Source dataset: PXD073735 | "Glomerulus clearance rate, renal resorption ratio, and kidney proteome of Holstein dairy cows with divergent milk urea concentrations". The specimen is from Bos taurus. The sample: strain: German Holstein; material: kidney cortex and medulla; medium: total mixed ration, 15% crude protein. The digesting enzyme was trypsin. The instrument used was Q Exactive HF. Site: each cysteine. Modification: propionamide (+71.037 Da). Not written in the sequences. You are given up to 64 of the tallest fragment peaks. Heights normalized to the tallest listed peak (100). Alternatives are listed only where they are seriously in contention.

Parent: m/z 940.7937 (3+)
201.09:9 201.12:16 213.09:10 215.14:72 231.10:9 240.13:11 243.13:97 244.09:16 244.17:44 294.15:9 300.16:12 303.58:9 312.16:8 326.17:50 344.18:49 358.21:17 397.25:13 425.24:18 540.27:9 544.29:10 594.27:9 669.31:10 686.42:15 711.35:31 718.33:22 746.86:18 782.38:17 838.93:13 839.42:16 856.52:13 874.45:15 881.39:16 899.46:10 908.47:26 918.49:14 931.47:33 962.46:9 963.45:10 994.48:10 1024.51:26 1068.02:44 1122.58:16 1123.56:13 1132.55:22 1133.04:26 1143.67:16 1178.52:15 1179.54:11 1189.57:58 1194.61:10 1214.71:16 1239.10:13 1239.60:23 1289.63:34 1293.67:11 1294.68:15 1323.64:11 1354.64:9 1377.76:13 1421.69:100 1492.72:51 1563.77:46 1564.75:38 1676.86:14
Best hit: IETVNESWNALAAPSDKLYCWNPK
How sure: near certain, 99%
Formula: C127H190N32O39S; Mass error: +0.1 ppm; Explained intensity: 74%; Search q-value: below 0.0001; From protein: Cytoplasmic aconitate hydratase (ACO1, Q0VCU1); Measured neutral mass: 2819.359 Da
Annotated peaks: 201.12 internal TV, 213.09 internal ET-H2O, 215.14 a2, 231.10 internal ET, 240.13 internal AAP, 243.13 b2, 244.09 internal NE, 244.17 y2, 326.17 b3-H2O, 344.18 b3, 358.21 y3, 425.24 b4-H2O, 540.27 b5-NH3, 544.29 y4, 669.31 b6-NH3, 711.35 y11++, 718.33 y5, 746.86 y12++, 782.38 y13++, 838.93 y14++, 874.45 y15++, 881.39 y6, 931.47 y16++, 994.48 y7, 1024.51 y17++, 1068.02 y18++, 1122.58 y8, 1123.56 y19-H2O++, 1132.55 y19++, 1189.57 y20++, 1239.10 y21++, 1239.60 b11-H2O, 1289.63 y22++, 1421.69 y11, 1492.72 y12, 1563.77 y13, 1676.86 y14